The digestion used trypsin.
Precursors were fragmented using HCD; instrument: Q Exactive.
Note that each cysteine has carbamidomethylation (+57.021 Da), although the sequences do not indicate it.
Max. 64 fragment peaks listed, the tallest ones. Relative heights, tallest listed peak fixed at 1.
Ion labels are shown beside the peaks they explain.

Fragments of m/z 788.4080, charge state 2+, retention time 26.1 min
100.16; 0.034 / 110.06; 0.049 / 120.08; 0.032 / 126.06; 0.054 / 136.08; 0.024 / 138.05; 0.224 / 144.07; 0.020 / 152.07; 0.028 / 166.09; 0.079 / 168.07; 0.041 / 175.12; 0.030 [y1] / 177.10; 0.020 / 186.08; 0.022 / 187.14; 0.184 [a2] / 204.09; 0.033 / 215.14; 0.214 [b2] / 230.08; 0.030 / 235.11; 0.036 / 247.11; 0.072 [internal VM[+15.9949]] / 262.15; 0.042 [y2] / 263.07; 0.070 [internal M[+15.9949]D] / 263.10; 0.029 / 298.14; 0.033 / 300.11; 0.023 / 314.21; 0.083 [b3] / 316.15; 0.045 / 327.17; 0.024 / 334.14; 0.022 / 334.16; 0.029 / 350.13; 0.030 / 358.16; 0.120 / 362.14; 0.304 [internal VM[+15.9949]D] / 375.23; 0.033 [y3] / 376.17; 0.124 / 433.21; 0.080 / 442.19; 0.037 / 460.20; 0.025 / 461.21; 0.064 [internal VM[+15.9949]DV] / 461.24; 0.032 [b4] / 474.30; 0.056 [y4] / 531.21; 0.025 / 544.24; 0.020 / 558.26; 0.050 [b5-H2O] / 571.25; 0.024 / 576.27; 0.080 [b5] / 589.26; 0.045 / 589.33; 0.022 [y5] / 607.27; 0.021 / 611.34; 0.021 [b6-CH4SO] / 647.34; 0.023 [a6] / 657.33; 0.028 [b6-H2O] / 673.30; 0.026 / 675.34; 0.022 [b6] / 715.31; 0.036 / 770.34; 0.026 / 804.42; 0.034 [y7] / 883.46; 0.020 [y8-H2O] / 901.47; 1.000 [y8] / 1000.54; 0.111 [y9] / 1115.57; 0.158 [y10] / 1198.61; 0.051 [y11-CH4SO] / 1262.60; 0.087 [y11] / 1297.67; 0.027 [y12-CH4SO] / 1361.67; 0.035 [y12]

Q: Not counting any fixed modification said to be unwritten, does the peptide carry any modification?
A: Yes. Modification entry: oxidation on M4.

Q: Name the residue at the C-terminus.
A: Residue: arginine (R).

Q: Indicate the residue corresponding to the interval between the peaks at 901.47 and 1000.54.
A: Peak-to-peak difference 99.07; matches valine (V), residue mass 99.07.

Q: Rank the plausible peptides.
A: TIVM[+15.9949]DVPSQDVISR (firm, 99%)

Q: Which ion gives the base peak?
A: m/z 901.47 is identified as y8, representing the last 8 residues (PSQDVISR), charge 1+.